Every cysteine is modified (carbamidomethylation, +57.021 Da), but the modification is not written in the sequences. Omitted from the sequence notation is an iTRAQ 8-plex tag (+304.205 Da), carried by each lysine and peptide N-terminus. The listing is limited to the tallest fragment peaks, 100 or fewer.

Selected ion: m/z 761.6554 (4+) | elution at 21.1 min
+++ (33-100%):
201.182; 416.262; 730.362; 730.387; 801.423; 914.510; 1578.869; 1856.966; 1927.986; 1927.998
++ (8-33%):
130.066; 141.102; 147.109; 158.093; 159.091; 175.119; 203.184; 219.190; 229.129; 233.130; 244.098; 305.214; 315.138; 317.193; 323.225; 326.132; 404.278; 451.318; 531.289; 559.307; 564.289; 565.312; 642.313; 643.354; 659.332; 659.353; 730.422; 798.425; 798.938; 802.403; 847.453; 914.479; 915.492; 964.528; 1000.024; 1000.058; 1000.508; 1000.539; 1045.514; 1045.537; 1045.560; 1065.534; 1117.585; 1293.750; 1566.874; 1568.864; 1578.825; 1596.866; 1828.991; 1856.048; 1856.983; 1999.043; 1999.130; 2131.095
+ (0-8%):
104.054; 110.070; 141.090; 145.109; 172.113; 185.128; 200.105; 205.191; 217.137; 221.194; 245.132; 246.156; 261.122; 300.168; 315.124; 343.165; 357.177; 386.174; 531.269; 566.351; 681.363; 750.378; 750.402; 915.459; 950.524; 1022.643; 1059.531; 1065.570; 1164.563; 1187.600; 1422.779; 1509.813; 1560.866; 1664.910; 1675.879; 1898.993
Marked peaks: immonium M (104.054) | y(1)-NH3 (158.093) | y(1) (175.119) | internal LA (185.128) | internal ML-CO (217.137) | y(2)-NH3 (229.129) | internal PY-CO (233.130) | internal ML (245.132) | y(2) (246.156) | internal PY (261.122) | y(3)-NH3 (300.168) | intact tag (305.214) | y(3) (317.193) | y(7)-NH3++ (357.177) | b(1) (404.278) | y(4) (416.262) | y(5) (531.289) | b(10)+++ (565.312) | y(6)-NH3 (642.313) | b(12)+++ (643.354) | y(6) (659.353) | y(7) (730.387) | b(9)++ (798.938) | y(8) (801.423) | y(16)-H2O++ (802.403) | y(9) (914.510) | b(12)++ (964.528) | b(13)++ (1000.024) | b(4) (1022.643) | y(10) (1045.537) | b(14)++ (1065.570) | y(12) (1187.600) | b(6) (1293.750) | b(9)-H2O (1578.869) | b(9) (1596.866) | a(11) (1828.991) | b(11) (1856.983) | b(12) (1927.998) | b(13) (1999.043)
Ranked matches:
1) VKADRDESSPYAAMLAAQDVAAR (prob. 99%)
Formula: C116[13C]14H215N37[15N]2O42S | Calculated mass: 3042.6018 Da | Error: -3.1 ppm | Share of listed intensity explained: 54% | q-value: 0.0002 | Precursor neutral mass: 3042.592 Da | Residues the ladder does not order: K2-D4, R5-D6, E7-S9

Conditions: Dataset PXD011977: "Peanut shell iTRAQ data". The sample material stems from Arachis hypogaea. Sample details: run type: fraction series; material: shell; extract: high-pH reversed-phase peptide fraction; itraq channels: mixed treatment conditions. Cleaved with trypsin. The measurements were made on TripleTOF 5600.